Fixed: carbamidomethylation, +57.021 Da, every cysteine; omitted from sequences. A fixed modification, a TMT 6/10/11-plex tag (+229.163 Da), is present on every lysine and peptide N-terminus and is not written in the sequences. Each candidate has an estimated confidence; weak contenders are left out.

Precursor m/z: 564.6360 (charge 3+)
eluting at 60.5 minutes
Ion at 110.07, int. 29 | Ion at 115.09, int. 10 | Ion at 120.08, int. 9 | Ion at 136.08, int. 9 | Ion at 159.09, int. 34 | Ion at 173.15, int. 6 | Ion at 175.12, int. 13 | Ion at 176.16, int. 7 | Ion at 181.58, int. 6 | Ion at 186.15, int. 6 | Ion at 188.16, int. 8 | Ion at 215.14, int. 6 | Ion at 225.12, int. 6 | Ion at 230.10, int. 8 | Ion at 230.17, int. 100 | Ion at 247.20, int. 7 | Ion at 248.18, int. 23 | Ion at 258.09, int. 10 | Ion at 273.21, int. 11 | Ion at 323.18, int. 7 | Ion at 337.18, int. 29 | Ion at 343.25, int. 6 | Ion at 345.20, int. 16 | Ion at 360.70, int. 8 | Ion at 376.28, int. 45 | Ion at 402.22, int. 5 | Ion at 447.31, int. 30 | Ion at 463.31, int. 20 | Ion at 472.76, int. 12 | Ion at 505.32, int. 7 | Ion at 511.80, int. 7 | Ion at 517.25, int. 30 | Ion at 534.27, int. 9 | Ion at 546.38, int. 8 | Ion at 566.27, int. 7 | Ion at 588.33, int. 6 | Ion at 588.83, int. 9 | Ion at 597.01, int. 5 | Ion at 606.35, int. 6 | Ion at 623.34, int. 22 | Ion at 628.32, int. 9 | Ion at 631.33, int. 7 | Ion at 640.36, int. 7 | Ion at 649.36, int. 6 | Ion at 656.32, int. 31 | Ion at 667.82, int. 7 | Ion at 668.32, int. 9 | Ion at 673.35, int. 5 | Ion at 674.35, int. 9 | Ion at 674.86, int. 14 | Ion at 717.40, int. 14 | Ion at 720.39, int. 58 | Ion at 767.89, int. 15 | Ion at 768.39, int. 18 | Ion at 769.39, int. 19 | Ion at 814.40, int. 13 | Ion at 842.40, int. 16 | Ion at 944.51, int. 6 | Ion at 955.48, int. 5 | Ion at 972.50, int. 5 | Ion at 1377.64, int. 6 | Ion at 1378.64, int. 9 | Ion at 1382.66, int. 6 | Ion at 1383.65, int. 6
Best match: DGDRWIPCSK
Est. probability: 99%
Competing matches: none found
Calculated mass: 1690.8867 Da | Backbone bonds with an ion: 8 of 9 | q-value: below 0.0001 | Species: Mus musculus | Observed mass: 1690.886 Da
Fragment matches:
| m/z | ion |
|---|---|
| 159.09 | immonium W |
| 230.17 | tag ion |
| 337.18 | b4^2 |
| 345.20 | b1 |
| 360.70 | y4^2 |
| 376.28 | y1 |
| 402.22 | b2 |
| 463.31 | y2 |
| 517.25 | b3 |
| 588.33 | y7^2 |
| 623.34 | y3 |
| 656.32 | b4-NH3 |
| 673.35 | b4 |
| 674.35 | y9^2 |
| 674.86 | y9^2 isotope |
| 720.39 | y4 |
| 842.40 | b5-NH3 |
| 944.51 | a6 |
| 955.48 | b6-NH3 |
| 972.50 | b6 |

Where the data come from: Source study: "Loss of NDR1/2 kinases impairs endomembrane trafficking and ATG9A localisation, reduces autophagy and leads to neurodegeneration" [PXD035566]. Sampled organism(s): Mus musculus. Sample details: strain: C57BL/6J background; material: hippocampus; time: postnatal day 20; extract: total proteome (phospho-enrichment flow-through), high-pH reversed-phase fraction; tmt mix: 5 control and 5 Ndr1/2 double knockout hippocampi; fraction: high-pH fraction 4. The proteins had been digested by trypsin. Note that the data were acquired on Orbitrap Eclipse with HCD fragmentation.